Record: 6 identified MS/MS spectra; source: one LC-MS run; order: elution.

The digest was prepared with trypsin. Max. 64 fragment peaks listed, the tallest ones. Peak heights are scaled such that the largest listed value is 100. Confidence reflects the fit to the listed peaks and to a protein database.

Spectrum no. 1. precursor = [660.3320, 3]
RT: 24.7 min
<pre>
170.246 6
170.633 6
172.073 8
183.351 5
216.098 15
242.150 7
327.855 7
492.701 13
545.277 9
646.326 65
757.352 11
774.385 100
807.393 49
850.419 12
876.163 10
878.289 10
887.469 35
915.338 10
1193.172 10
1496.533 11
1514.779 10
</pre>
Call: SQQQHLQNQLQTNQQR
Posterior probability: 90%
Assigned peaks:
774.385 → y6
646.326 → y5
887.469 → y7
216.098 → b2
850.419 → b7
757.352 → y6-17
545.277 → y4
242.150 → int(LQ)

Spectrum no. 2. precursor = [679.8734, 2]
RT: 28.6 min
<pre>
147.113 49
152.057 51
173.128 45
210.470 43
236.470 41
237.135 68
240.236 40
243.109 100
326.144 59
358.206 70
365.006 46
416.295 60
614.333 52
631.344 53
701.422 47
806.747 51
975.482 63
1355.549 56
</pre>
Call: NQTVQSVADIRK
Posterior probability: 90%
Assigned peaks:
243.109 → b2
416.295 → y3
326.144 → b3-18
614.333 → y11-17(2+)
147.113 → y1
701.422 → y6

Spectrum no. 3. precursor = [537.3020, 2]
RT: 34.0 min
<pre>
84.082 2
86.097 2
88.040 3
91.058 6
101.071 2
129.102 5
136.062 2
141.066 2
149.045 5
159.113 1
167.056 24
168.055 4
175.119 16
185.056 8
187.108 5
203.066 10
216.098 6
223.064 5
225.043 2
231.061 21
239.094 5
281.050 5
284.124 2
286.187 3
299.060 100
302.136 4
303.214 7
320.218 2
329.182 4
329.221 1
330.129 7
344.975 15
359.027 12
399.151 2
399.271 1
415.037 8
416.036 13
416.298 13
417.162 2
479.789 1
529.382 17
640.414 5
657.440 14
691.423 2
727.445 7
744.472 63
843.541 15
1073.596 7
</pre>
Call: DDVSQIIKR
Posterior probability: 99%
Assigned peaks:
744.472 → y6
231.061 → b2
529.382 → y4
175.119 → y1
843.541 → y7
657.440 → y5
416.298 → y3
203.066 → a2
330.129 → b3
303.214 → y2
1073.596 → p
727.445 → y6-17
216.098 → int(SQ)
187.108 → int(VS)
640.414 → y5-17
302.136 → a3
329.182 → int(SQI)
286.187 → y2-17
88.040 → a1
417.162 → b4
101.071 → imm Q
86.097 → imm L/I
84.082 → imm K-17
399.151 → b4-18
479.789 → y8(2+)
399.271 → y3-17
159.113 → int(VS-28)
329.221 → y5(2+)

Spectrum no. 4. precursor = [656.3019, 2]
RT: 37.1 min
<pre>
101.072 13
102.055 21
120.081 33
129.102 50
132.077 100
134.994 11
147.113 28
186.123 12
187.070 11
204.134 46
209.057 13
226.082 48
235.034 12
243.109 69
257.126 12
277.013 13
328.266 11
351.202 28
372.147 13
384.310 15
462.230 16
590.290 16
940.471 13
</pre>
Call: NQEADFQQFGK
Posterior probability: 99%
Assigned peaks:
243.109 → b2
129.102 → y1-18
226.082 → b2-17
204.134 → y2
120.081 → imm F
351.202 → y3
147.113 → y1
102.055 → imm E
590.290 → y5-17
462.230 → y4-17
372.147 → b3
101.072 → imm Q
257.126 → int(QQ)
186.123 → y2-18
187.070 → int(AD)

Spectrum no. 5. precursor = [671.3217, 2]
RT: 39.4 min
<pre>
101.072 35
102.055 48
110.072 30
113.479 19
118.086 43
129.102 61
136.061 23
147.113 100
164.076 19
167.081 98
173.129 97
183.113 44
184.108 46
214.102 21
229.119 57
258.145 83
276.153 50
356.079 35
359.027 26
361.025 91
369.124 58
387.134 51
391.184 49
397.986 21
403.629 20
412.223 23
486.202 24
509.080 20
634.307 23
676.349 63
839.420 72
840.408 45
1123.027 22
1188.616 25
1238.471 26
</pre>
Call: QMSGVYSVVDEK
Posterior probability: 90%
Assigned peaks:
147.113 → y1
258.145 → y2-18
839.420 → y7
676.349 → y6
129.102 → y1-18
387.134 → b4-17
276.153 → y2
391.184 → y3
102.055 → imm E
101.072 → a1
486.202 → b5-17

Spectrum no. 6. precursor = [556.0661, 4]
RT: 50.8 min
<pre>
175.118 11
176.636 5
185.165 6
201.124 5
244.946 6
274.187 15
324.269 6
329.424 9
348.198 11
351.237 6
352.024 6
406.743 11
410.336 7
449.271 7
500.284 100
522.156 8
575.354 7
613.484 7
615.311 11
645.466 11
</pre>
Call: ASRGVNKVILVGNLGQDPEVR
Posterior probability: 90%
Assigned peaks:
500.284 → y4
274.187 → y2
615.311 → y5
175.118 → y1
406.743 → b8(2+)
348.198 → b7-18(2+)